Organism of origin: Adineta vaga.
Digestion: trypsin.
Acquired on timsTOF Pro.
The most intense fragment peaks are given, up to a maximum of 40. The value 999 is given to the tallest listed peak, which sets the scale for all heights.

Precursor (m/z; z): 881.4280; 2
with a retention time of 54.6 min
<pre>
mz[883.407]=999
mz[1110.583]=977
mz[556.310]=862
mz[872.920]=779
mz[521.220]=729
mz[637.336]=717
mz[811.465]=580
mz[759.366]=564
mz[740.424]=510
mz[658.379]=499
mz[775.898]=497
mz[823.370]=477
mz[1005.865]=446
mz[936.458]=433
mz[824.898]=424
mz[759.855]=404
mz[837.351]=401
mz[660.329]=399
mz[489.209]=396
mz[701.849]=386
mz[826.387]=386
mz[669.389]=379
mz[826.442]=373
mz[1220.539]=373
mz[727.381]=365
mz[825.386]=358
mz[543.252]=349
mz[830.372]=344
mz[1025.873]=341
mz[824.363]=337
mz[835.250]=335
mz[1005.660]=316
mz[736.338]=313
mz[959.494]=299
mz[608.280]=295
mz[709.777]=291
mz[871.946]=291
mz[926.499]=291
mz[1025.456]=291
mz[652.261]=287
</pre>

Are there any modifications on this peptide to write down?
No, there is none to report.

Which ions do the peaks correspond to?
556.310: y4
669.389: y5
740.424: y6
811.465: y7
1110.583: y10
637.336: y11++
701.849: y12++
759.366: y13++
824.898: y14++
489.209: b4
652.261: b5
837.351: b7
872.920: precursor-NH3++

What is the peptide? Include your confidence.
1. LMDEYGQNAALHMLR, 0.99